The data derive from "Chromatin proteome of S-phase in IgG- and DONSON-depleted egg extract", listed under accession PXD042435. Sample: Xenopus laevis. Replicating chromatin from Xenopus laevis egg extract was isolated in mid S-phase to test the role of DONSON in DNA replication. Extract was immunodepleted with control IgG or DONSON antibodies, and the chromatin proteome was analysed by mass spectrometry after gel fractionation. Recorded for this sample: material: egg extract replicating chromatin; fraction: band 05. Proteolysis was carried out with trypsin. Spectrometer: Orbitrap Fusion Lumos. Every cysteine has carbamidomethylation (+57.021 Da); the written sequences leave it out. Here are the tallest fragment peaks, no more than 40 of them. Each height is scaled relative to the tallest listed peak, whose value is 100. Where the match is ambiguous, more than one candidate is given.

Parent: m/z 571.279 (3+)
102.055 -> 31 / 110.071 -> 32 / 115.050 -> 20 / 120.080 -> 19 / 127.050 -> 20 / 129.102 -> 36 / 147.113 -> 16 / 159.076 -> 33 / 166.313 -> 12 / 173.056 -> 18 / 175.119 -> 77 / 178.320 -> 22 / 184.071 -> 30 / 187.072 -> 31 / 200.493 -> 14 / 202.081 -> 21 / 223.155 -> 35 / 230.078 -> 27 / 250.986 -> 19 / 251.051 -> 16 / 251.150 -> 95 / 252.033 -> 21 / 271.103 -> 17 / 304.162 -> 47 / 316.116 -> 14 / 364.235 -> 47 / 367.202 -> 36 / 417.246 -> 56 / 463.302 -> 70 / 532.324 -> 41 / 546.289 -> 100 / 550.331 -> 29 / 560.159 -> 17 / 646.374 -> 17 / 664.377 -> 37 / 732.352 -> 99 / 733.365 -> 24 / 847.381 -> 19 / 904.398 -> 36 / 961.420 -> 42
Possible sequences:
1) HLLVSNSGGDGEEIER (confidence 99%)
Modifications: none | Chemical formula: C70H114N22O28 | Calculated mass: 1710.8173 Da | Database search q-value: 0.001 | Source protein: Nuclear pore complex protein Nup155 (nup155.L, Q7ZWL0) | Protein positions: 516-531 | Organism: Xenopus laevis | Neutral mass: 1710.815 Da | Stretches of unproven order: H1-L2, G11-E12
Fragment matches: 102.055: imm. E | 110.071: imm. H | 115.050: internal GG | 159.076: internal GE-CO | 173.056: internal GD | 175.119: y1 | 184.071: internal SN-H2O | 187.072: internal GE | 202.081: internal SN | 223.155: a2 | 230.078: internal GGD | 251.150: b2 | 304.162: y2 | 316.116: internal GEE | 364.235: b3 | 367.202: b7-H2O(2+) | 417.246: y3 | 463.302: b4 | 532.324: b5-H2O | 546.289: y4 | 550.331: b5 | 646.374: b6-H2O | 664.377: b6 | 732.352: y6 | 847.381: y7 | 904.398: y8 | 961.420: y9